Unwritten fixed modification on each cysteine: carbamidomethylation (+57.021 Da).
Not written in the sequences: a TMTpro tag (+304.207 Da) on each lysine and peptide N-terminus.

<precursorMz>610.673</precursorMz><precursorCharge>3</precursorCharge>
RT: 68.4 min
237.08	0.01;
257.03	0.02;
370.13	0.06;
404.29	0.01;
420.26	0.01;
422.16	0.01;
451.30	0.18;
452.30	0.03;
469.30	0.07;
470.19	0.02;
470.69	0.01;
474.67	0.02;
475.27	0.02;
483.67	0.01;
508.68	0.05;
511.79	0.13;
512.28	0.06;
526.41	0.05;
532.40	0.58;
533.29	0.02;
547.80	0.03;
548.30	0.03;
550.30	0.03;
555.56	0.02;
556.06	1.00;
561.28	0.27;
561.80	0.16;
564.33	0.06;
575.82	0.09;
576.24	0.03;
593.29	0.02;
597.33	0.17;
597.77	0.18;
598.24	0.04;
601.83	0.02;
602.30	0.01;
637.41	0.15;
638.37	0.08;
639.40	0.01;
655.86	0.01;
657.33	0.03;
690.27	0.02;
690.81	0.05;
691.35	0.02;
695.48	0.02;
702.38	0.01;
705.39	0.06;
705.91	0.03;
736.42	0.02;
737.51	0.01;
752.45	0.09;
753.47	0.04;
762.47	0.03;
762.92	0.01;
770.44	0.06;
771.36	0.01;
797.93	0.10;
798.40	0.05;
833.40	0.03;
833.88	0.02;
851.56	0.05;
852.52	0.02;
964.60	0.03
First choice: DPGQTYQVWK (secure)
Modifications: only the fixed ones
Chemical formula: C72[13C]14H130N16[15N]4O23
Share of listed intensity explained: 16%
Protein match: Uncharacterized protein (KY5_5610, A0A291QGE9)
Residues: 32-41
Order not fixed by the main ion series: G3-Q7
Assigned peaks:
237.08	0.01 n/a;
257.03	0.02 n/a;
370.13	0.06 n/a;
404.29	0.01 n/a;
420.26	0.01 n/a;
422.16	0.01 n/a;
451.30	0.18 y1;
452.30	0.03 y1 iso1;
469.30	0.07 n/a;
470.19	0.02 n/a;
470.69	0.01 n/a;
474.67	0.02 n/a;
475.27	0.02 n/a;
483.67	0.01 n/a;
508.68	0.05 n/a;
511.79	0.13 n/a;
512.28	0.06 n/a;
526.41	0.05 n/a;
532.40	0.58 n/a;
533.29	0.02 n/a;
547.80	0.03 b7++;
548.30	0.03 n/a;
550.30	0.03 n/a;
555.56	0.02 n/a;
556.06	1.00 n/a;
561.28	0.27 n/a;
561.80	0.16 n/a;
564.33	0.06 n/a;
575.82	0.09 n/a;
576.24	0.03 n/a;
593.29	0.02 n/a;
597.33	0.17 n/a;
597.77	0.18 b8++;
598.24	0.04 n/a;
601.83	0.02 n/a;
602.30	0.01 n/a;
637.41	0.15 y2;
638.37	0.08 y2 iso1;
639.40	0.01 n/a;
655.86	0.01 n/a;
657.33	0.03 y8++;
690.27	0.02 n/a;
690.81	0.05 n/a;
691.35	0.02 n/a;
695.48	0.02 n/a;
702.38	0.01 n/a;
705.39	0.06 n/a;
705.91	0.03 y9++;
736.42	0.02 y3;
737.51	0.01 y3 iso1;
752.45	0.09 n/a;
753.47	0.04 n/a;
762.47	0.03 n/a;
762.92	0.01 n/a;
770.44	0.06 n/a;
771.36	0.01 n/a;
797.93	0.10 n/a;
798.40	0.05 n/a;
833.40	0.03 n/a;
833.88	0.02 n/a;
851.56	0.05 n/a;
852.52	0.02 n/a;
964.60	0.03 n/a

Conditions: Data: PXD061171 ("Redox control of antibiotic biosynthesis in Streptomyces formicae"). Taxon: Streptomyces formicae. The enzyme used for digestion was trypsin. The instrument in this experiment was Orbitrap Eclipse; ions were fragmented by CID. Fragment masses are of low resolution, good to about 0.5 m/z.